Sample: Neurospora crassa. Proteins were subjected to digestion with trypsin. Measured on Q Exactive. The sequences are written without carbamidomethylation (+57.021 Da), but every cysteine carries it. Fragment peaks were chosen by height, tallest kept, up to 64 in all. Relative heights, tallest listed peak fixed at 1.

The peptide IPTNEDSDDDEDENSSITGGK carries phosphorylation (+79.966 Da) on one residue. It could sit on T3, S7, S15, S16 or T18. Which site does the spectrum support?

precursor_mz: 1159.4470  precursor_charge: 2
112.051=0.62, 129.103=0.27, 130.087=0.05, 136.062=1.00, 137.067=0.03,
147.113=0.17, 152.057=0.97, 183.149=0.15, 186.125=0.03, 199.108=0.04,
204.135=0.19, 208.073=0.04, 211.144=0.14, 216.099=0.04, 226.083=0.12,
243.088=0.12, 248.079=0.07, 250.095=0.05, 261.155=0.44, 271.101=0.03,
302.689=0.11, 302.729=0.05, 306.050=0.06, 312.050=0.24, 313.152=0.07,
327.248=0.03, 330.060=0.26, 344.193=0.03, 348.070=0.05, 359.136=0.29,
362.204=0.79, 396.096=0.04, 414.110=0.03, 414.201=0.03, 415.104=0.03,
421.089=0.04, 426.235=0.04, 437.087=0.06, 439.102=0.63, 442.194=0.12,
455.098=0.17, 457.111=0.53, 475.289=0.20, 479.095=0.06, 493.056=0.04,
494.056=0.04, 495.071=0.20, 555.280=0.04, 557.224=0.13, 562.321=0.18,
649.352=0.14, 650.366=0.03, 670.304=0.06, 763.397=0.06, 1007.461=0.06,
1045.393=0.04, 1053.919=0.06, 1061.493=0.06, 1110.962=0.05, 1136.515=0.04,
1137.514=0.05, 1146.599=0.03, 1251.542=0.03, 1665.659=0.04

When tested against b4 at 426.235, b5 at 555.280 and b6 at 670.304, the placement at S7 holds and the placement at T3 does not. With the modification on S7 there is a fit to y7 at 649.352, y8 at 763.397 and y10 at 1007.461; with it on S15 there is not. Agreement with y6 at 562.321, y7 at 649.352 and y8 at 763.397 is found for S7 but not for S16. IPTNEDS[Phospho]DDDEDENSSITGGK, with S7 as the site.

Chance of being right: 99%
Peak identities:
| m/z | ion |
|---|---|
| 129.103 | y1-H2O |
| 130.087 | y1-NH3 |
| 147.113 | y1 |
| 183.149 | a2 |
| 186.125 | y2-H2O |
| 204.135 | y2 |
| 211.144 | b2 |
| 216.099 | int TGG |
| 261.155 | y3 |
| 313.152 | int PTN |
| 344.193 | y4-H2O |
| 362.204 | y4 |
| 426.235 | b4 |
| 442.194 | int PTNE |
| 475.289 | y5 |
| 555.280 | b5 |
| 557.224 | int PTNED |
| 562.321 | y6 |
| 649.352 | y7 |
| 670.304 | b6 |
| 763.397 | y8 |
| 1007.461 | y10 |
| 1053.919 | y20-H3PO4 2+ |
| 1136.515 | y11 |
| 1137.514 | y11 isotope |
| 1251.542 | y12 |
| 1665.659 | y16-H3PO4 |